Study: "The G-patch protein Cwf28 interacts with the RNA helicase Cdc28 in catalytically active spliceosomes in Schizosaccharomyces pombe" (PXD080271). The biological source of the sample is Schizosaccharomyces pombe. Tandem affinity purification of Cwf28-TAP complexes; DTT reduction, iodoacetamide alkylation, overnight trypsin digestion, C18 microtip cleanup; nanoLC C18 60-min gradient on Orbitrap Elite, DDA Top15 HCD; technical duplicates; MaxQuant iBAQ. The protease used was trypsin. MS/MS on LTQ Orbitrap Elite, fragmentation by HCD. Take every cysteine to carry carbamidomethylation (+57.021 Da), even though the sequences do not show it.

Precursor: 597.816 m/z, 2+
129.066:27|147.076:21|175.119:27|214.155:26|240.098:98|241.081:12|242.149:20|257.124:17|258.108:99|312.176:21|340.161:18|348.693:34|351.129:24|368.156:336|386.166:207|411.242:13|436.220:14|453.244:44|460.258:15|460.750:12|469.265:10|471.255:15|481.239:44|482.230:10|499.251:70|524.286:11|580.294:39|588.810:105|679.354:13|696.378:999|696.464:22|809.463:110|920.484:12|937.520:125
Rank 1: EQQIPSTVHR
Confidence: 99%
Runners-up: none close
Modified residues: none
Elemental formula: C50H83N17O17
Theoretical neutral mass: 1193.6153 Da
Matched intensity: 91%
Cleavages seen: 6 of 9
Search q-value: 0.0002
Precursor neutral mass: 1193.617 Da
Matched peaks:
y(1) 175.119
internal-QI-CO 214.155
b(2)-H2O 240.098
b(2)-NH3 241.081
internal-QI 242.149
internal-QQ 257.124
b(2) 258.108
y(2) 312.176
y(6)++ 348.693
b(3)-H2O 368.156
b(3) 386.166
y(3) 411.242
y(8)-H2O++ 460.258
y(8)-NH3++ 460.750
y(8)++ 469.265
a(4) 471.255
b(4)-H2O 481.239
b(4) 499.251
y(9)-H2O++ 524.286
prec-H2O++ 588.810
y(6)-NH3 679.354
y(6) 696.378
y(7) 809.463
y(8) 937.520